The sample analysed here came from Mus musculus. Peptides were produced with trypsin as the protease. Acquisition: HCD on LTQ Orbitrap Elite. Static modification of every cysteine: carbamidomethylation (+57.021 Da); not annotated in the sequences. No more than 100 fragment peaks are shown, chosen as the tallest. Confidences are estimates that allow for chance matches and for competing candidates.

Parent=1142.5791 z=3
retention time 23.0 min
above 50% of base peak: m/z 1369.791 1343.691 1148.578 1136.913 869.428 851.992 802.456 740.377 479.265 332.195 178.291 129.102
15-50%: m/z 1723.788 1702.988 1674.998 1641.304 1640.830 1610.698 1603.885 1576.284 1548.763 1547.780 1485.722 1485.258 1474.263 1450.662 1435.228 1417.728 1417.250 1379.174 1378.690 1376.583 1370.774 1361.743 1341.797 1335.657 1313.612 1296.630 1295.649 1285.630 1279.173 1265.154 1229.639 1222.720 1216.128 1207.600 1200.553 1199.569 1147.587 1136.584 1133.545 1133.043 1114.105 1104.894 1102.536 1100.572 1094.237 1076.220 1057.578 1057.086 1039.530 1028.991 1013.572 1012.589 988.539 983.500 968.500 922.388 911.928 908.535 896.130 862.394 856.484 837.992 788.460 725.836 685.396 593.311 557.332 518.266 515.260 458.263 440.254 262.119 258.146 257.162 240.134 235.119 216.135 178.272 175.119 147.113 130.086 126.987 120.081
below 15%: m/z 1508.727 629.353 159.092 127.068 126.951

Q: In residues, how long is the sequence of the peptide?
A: Residues: 29.

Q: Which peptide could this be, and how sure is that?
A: ISKEVLADRPLFPHVLCHNCAVEFNFGQK
Probability: 99%
Runners-up: nothing close

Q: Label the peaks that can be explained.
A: 120.08 [imm(F)], 129.10 [y1-H2O], 130.09 [y1-NH3], 147.11 [y1], 216.14 [int(SK)], 235.12 [int(PH)], 240.13 [y4^2+], 257.16 [y2-H2O], 258.15 [y2-NH3], 262.12 [int(FN)], 332.20 [y3], 440.25 [b4-H2O], 458.26 [b4], 479.27 [y4], 557.33 [b5], 593.31 [y5], 685.40 [b12^2+], 725.84 [y12^2+], 740.38 [y6], 802.46 [b14^2+], 851.99 [b15^2+], 856.48 [b8], 862.39 [y14^2+], 869.43 [y7], 908.54 [b16^2+], 911.93 [y15^2+], 968.50 [y8], 988.54 [b17^2+], 1012.59 [b9], 1028.99 [y17^2+], 1039.53 [y9], 1057.09 [b18^2+], 1102.54 [y18^2+], 1104.89 [y28^3+], 1114.11 [b19^2+], 1136.58 [precursor-H2O^3+], 1136.91 [precursor-NH3^3+], 1199.57 [y10], 1207.60 [y20^2+], 1222.72 [b11], 1229.64 [b21^2+], 1279.17 [b22^2+], 1285.63 [y21^2+], 1313.61 [y11], 1341.80 [a12], 1343.69 [b23^2+], 1369.79 [b12], 1378.69 [y23^2+], 1417.25 [b24^2+], 1435.23 [y24^2+], 1450.66 [y12], 1474.26 [b25^2+], 1547.78 [b26^2+], 1576.28 [b27^2+], 1603.89 [b14], 1610.70 [y13], 1702.99 [b15], 1723.79 [y14]